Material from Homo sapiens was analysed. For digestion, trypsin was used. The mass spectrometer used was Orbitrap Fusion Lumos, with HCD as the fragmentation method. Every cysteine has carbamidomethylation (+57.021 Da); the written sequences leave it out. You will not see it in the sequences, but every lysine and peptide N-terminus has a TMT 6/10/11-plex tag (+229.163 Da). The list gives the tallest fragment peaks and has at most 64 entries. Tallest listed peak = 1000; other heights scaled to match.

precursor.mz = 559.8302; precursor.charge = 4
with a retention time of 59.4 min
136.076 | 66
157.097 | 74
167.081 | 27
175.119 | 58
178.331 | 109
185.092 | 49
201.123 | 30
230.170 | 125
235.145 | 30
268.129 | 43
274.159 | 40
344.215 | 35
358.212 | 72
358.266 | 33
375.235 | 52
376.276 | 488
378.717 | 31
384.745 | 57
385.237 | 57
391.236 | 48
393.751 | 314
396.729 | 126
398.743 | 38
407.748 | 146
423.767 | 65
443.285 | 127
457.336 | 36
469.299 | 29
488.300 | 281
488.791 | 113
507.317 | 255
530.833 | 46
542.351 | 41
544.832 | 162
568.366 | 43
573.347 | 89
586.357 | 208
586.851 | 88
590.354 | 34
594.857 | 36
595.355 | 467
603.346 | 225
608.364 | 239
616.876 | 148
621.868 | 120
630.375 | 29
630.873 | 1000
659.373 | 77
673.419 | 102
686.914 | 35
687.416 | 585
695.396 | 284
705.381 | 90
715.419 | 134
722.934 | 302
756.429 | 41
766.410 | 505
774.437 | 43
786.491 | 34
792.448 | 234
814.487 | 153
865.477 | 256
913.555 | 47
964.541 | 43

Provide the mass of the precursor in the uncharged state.
2235.292 Da, which is the difference m/z − 1.00728 multiplied by 4.

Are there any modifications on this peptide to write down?
None to report.

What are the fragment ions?
m/z 630.873: b7^2
m/z 687.416: b8^2
m/z 376.276: y1
m/z 595.355: b6^2
m/z 722.934: b9^2
m/z 695.396: y4
m/z 507.317: y2
m/z 608.364: y3
m/z 792.448: y5
m/z 544.832: b5^2
m/z 396.729: y5^2
m/z 230.170: intact tag
m/z 621.868: b7-H2O^2
m/z 488.791: y7^2
m/z 157.097: internal-PS-CO
m/z 423.767: b3^2
m/z 185.092: internal-PS
m/z 774.437: y5-H2O
m/z 590.354: y3-H2O
m/z 358.266: y1-H2O
m/z 167.081: internal-PS-H2O

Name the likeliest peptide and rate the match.
MQKEITALAPSTMK
Conf.: very strong, 99%

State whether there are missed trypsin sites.
1, after K3.

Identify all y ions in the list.
y1, y2, y3, y4, y5 and y7.

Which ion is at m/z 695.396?
The peak at m/z 695.396 is y4: the last 4 residues (STMK), charge 1+.

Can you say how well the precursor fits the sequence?
The mass error is -1.0 ppm, as the calculated m/z is 559.8308.